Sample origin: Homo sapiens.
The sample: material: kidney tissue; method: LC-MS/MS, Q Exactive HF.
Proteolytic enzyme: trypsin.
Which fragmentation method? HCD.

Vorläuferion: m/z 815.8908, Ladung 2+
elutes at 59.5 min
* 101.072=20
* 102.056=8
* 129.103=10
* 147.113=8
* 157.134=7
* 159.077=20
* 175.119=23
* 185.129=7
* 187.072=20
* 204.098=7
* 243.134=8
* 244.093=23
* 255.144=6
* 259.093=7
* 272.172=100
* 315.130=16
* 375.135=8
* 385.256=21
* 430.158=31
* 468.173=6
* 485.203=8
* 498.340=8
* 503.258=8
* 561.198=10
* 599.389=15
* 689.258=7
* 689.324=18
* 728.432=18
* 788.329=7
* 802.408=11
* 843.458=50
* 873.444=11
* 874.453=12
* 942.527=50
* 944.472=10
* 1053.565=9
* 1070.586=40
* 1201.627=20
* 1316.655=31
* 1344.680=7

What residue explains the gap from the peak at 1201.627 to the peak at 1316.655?
A difference of 115.028 is observed; it matches aspartate (D), residue mass 115.027.

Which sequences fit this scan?
N[+0.9840]AQDMQVDETLIPR
Conf.: confident, 99%
Close rivals: none found

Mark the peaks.
ion	m/z
immonium Q	101.07
immonium E	102.06
a_2	159.08
y_1	175.12
b_2	187.07
int QD	244.09
y_2-NH3	255.14
y_2	272.17
b_3	315.13
int QDM	375.14
y_3	385.26
b_4	430.16
y_4	498.34
b_5	561.20
y_5	599.39
b_6	689.26
y_6	728.43
b_7	788.33
y_7	843.46
y_8	942.53
y_9-NH3	1053.57
y_9	1070.59
y_10	1201.63
y_11	1316.66

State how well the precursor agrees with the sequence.
A theoretical m/z of 815.8907 puts the error at +0.1 ppm.

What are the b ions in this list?
b2, b3, b4, b5, b6 and b7.

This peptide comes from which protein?
Sodium-dependent phosphate transport protein 4 (SLC17A3, O00476), residues 16 to 29.

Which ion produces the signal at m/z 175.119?
The identity of the m/z 175.119 peak is y_1: the last residue (R), charge 1+.